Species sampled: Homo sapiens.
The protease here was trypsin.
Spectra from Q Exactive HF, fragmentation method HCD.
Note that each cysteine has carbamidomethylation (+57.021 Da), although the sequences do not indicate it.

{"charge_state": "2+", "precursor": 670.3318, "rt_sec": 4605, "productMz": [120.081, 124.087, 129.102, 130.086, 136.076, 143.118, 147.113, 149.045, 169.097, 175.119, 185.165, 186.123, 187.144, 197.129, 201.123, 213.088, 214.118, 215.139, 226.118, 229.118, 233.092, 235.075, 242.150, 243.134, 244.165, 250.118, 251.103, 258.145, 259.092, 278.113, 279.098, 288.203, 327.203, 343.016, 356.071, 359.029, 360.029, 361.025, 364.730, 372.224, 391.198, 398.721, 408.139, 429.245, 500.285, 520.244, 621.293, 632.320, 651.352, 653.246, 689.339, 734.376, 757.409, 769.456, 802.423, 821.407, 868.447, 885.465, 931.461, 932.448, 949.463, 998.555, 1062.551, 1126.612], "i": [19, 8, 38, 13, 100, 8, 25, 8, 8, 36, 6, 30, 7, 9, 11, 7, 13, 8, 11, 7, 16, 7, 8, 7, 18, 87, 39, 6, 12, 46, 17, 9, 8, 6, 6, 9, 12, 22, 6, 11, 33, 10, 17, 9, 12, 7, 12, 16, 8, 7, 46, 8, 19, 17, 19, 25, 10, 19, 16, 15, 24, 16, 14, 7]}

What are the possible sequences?
NYIQSLTQ(deam)M(ox)PK (98%)

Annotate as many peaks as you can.
  147.11 y1 +K
  244.17 y2 +P
  520.24 y4 +Q(deam)M(ox)
  621.29 y5 +T
  734.38 y6 +L
  821.41 y7 +S
  1062.55 y9 +IQ
  278.11 b2 +NY
  391.20 b3 +I
  949.46 b8
  129.10 y1-H2O
  130.09 y1-NH3
  327.20 y3-CH4SO
  757.41 y7-CH4SO
  885.47 y8-CH4SO
  998.56 y9-CH4SO
  931.46 b8-H2O
  250.12 a2
  187.14 int LT-CO
  197.13 int LT-H2O
  201.12 int SL
  215.14 int LT
  242.15 int IQ
  136.08 imm(Y)

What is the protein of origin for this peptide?
Mitogen-activated protein kinase 14 (MAPK14, Q16539), residues 257 to 267.